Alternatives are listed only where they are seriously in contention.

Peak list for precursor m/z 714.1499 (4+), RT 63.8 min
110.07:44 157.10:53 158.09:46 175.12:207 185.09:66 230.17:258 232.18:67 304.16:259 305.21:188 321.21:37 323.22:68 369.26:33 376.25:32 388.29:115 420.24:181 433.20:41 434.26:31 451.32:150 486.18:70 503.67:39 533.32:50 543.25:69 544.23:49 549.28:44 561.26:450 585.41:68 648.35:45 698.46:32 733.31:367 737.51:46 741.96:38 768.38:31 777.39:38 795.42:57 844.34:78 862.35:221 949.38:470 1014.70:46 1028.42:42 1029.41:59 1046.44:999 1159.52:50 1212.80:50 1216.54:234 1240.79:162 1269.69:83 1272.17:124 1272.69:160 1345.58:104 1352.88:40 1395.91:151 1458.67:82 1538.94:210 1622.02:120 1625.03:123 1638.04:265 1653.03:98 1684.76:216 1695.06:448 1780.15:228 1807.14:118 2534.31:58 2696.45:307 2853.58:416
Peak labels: 175.12 y1 +R; 304.16 y2 +E; 433.20 y3 +E; 561.26 y4 +Q; 733.31 y6 +GD; 862.35 y7 +E; 949.38 y8 +S; 1046.44 y9 +P; 1159.52 y10 +L; 1216.54 y11 +G; 1345.58 y12 +E; 1458.67 y13 +I; 1684.76 y15 +PE; 737.51 b1 +(+304.21)-K(+304.21); 369.26 b1(2+); 585.41 b2(2+) +K(+304.21); 1395.91 b4 +PE; 698.46 b4(2+); 503.67 b5(3+) +I; 1638.04 b6 +E; 1695.06 b7 +G; 158.09 y1-NH3; 543.25 y4-H2O; 544.23 y4-NH3; 844.34 y7-H2O; 1028.42 y9-H2O; 1029.41 y9-NH3; 2853.58 precursor; 157.10 PS-CO internal; 185.09 PS internal; 486.18 PSEGD internal; 305.21 whole tag
Candidates, best first: {"(+304.21)-K(+304.21)K(+304.21)PEIEGLPSEGDQEER": "high, 99%"}
Modified residues: a TMTpro tag on the N-terminus, a TMTpro tag on K1 and a TMTpro tag on K2
Chemical formula: C105[13C]21H208N26[15N]6O41
Cleavages seen: 14 of 16
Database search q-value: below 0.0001
Species: Mus musculus
Observed mass: 2852.570 Da
Residues the ladder does not order: P3-E4, G12-D13

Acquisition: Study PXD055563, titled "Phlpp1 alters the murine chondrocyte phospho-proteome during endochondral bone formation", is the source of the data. The specimen is from Mus musculus. Digestion: trypsin. The data come from Orbitrap Fusion Lumos.